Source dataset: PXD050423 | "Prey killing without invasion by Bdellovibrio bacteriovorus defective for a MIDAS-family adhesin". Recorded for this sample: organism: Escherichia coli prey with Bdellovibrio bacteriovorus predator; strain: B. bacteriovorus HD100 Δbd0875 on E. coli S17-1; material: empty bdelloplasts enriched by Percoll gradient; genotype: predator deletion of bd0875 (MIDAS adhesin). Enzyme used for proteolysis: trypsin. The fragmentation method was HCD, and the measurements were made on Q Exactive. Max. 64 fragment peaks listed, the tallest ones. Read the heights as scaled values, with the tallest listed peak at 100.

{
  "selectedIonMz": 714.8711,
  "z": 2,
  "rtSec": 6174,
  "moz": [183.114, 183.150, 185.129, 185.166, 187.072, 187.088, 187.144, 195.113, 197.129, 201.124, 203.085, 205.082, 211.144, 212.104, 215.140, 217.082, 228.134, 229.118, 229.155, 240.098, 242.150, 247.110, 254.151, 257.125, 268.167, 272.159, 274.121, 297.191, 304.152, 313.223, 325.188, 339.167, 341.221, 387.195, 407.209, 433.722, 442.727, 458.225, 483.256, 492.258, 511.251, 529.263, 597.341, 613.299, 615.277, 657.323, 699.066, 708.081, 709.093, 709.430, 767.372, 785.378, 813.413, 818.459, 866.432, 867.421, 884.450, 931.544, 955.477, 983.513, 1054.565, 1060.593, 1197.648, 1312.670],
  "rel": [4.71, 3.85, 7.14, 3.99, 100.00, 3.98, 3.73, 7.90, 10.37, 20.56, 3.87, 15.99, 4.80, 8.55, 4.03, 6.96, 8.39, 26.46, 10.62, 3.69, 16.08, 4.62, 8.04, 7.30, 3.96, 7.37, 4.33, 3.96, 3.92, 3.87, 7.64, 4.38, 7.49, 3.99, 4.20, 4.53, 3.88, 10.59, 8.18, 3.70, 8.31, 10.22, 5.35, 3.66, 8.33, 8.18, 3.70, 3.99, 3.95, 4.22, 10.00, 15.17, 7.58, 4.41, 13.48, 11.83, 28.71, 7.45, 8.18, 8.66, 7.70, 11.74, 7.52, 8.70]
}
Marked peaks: [(205.082, "y2+"), (304.152, "y3+"), (272.159, "b3+"), (458.225, "b5+"), (529.263, "b6+"), (657.323, "b7+"), (785.378, "b8+"), (884.450, "b9+"), (983.513, "b10+"), (1054.565, "b11+"), (187.072, "y2-H2O+"), (254.151, "b3-H2O+"), (511.251, "b6-H2O+"), (767.372, "b8-H2O+"), (866.432, "b9-H2O+"), (867.421, "b9-NH3+"), (187.144, "internal LT-CO"), (197.129, "internal LT-H2O"), (201.124, "internal VE-CO"), (215.140, "internal LT"), (217.082, "internal TD"), (228.134, "internal QV"), (229.118, "internal VE"), (242.150, "internal VAA"), (257.125, "internal QQ"), (341.221, "internal VVAA")]
Possible identities:
#1 GLTDAAQQVVAAVEG (confidence 0.99)
Formula: C60H101N17O23 | Calculated monoisotopic mass: 1427.7256 Da | Precursor mass error: +1.4 ppm | Intensity explained: 64% | Backbone bonds with an ion: 10 of 14 | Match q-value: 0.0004 | Order not fixed by the main ion series: G1-T3, D4-A5, E14-G15